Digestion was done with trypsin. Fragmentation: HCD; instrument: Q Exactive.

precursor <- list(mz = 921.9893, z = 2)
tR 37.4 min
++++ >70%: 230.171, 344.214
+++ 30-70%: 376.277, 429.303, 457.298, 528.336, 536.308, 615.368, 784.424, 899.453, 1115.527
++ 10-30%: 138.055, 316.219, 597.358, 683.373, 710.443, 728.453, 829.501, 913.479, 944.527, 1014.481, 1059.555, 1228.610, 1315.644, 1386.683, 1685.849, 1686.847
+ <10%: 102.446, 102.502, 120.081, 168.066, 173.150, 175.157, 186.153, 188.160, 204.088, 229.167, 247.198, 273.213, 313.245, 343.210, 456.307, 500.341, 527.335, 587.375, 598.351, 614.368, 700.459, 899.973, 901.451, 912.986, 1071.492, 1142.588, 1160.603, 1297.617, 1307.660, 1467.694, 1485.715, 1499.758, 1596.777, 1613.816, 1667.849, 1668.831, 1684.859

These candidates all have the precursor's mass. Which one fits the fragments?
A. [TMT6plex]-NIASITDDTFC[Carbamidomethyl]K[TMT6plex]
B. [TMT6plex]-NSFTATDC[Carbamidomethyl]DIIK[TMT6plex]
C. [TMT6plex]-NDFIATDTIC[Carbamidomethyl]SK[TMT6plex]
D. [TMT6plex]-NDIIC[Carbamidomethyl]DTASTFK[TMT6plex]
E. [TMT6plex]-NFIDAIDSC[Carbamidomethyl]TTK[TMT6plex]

Option: A; peptide: [TMT6plex]-NIASITDDTFC[Carbamidomethyl]K[TMT6plex]. Compare the matched b and y ions: 22 for A, 4 for B, 4 for C, 4 for D and 4 for E.

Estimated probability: 0.99
Peaks accounted for: 120.081: imm F | 230.171: cleaved tag | 316.219: a1 | 344.214: b1 | 376.277: y1 | 429.303: a2 | 457.298: b2 | 500.341: a3 | 528.336: b3 | 536.308: y2 | 587.375: a4 | 597.358: b4-H2O | 615.368: b4 | 683.373: y3 | 700.459: a5 | 710.443: b5-H2O | 728.453: b5 | 784.424: y4 | 829.501: b6 | 899.453: y5 | 912.986: p-H2O 2+ | 913.479: p-NH3 2+ | 944.527: b7 | 1014.481: y6 | 1059.555: b8 | 1115.527: y7 | 1142.588: b9-H2O | 1160.603: b9 | 1228.610: y8 | 1307.660: b10 | 1315.644: y9 | 1386.683: y10 | 1467.694: b11 | 1499.758: y11